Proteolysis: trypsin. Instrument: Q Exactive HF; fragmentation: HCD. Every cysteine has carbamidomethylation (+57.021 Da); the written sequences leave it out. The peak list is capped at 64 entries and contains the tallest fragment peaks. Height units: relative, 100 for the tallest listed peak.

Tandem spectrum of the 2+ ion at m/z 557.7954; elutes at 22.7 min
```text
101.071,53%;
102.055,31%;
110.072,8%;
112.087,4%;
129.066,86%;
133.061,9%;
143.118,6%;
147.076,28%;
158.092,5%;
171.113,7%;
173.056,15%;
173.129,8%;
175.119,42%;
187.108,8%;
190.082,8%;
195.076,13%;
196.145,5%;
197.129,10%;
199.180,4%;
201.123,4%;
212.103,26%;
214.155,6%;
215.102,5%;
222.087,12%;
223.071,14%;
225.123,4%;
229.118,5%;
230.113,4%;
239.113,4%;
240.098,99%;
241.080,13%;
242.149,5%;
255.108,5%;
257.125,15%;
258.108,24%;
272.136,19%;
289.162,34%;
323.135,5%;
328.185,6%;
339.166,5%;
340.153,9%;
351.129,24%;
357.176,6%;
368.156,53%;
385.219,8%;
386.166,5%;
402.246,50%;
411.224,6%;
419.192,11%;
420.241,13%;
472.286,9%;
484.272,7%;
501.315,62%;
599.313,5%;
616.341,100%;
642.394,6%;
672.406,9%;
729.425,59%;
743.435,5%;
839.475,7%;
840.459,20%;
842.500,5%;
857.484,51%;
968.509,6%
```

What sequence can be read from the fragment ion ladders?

Precursor m/z 557.7954 at 2+ works out to 1113.576 Da neutral mass.

y series from the C-terminal end, starting value H2O + H+ (19.018):
y1 175.119: +156.101 = R
y2 289.162: +114.043 = N
y3 402.246: +113.084 = L/I
y4 501.315: +99.069 = V
y5 616.341: +115.026 = D
y6 729.425: +113.084 = L/I
y7 857.484: +128.059 = Q
Beyond the last y ion, up to the whole peptide (MH+): 257.10 = a gap consistent with A + W, or C(+57.02) + P, or E + Q

b ions, from the N-terminus, starting at a proton (1.007):
b2 258.108: +257.101 = a gap consistent with A + W, or C(+57.02) + P, or E + Q
b3 386.166: +128.058 = Q

These steps get as far as (257.101 Da)QLDVLNR, leaving the gaps open. Leu and Ile weigh the same, so both are written L.

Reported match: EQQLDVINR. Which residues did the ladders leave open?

257.101 Da is EQ, whose residues add up to 257.101.
Peptide mass: 1113.578 Da (calculated).

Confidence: near certain, 99%
Assigned peaks: 101.071: imm Q, 102.055: a1, 112.087: imm R-NH3, 158.092: y1-NH3, 175.119: y1, 187.108: int DV-CO, 201.123: int LD-CO, 214.155: int QL-CO, 215.102: int DV, 229.118: int LD, 230.113: a2, 240.098: b2-H2O, 241.080: b2-NH3, 242.149: int QL, 257.125: int QQ, 258.108: b2, 272.136: y2-NH3, 289.162: y2, 328.185: int LDV, 357.176: int QLD, 368.156: b3-H2O, 385.219: y3-NH3, 386.166: b3, 402.246: y3, 420.241: y7-H2O(2+), 484.272: y8-H2O(2+), 501.315: y4, 599.313: y5-NH3, 616.341: y5, 729.425: y6, 839.475: y7-H2O, 840.459: y7-NH3, 857.484: y7, 968.509: y8-NH3